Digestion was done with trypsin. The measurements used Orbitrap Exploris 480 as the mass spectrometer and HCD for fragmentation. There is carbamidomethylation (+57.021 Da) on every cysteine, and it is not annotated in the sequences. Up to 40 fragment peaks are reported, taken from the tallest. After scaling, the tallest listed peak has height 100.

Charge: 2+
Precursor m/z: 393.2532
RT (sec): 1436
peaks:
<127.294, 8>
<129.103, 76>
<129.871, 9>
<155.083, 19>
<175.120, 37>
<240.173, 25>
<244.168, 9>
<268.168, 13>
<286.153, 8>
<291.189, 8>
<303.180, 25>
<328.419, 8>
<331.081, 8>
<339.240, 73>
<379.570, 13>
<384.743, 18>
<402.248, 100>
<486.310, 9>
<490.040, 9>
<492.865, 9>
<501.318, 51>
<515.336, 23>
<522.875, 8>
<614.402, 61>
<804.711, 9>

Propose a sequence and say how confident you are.
KAALVQR (strong, 95%)

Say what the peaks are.
175.120 y_1 | 286.153 y_2-NH3 | 303.180 y_2 | 384.743 precursor-NH3++ | 402.248 y_3 | 515.336 y_4

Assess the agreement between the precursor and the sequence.
Since the calculated m/z is 393.2532, the error works out to -0.1 ppm.

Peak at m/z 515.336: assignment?
m/z: 515.336 | Ion: y_4 | Description: the last 4 residues (LVQR), charge 1+